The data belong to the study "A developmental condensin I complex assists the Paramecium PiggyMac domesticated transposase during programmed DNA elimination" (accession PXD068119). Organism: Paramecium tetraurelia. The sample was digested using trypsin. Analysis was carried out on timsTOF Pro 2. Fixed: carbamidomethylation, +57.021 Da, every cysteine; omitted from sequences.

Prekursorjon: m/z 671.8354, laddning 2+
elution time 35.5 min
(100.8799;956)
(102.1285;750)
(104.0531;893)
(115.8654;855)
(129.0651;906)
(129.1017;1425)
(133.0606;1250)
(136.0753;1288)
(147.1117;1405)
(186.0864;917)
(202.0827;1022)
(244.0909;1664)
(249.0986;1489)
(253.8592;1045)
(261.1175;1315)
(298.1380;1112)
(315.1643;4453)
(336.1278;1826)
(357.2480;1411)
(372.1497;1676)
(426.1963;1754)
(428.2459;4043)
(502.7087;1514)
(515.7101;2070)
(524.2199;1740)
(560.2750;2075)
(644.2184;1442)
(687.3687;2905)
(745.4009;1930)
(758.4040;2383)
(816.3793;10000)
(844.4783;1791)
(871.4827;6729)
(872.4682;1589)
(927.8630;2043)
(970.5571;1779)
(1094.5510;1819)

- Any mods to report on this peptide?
  Yes. Reportable: cyclisation to pyroglutamate on the N-terminus.

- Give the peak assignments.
  745.40 (y6), 336.13 (b3), 1094.55 (y9), 844.48 (y7), 249.10 (b2), 129.10 (y1-H2O), 147.11 (y1), 136.08 (Y immonium)

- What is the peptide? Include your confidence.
  [-17.0265]-QHSYVIVEEQK [confident, 99%]

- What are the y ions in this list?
  y1, y6, y7 and y9.

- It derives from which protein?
  Chromo domain-containing protein (GSPATT00003624001, A0E644), residues 216 to 226.

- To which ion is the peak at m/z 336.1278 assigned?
  The signal at m/z 336.1278 is annotated b3: the first 3 residues (QHS), charge 1+.

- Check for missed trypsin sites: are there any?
  No.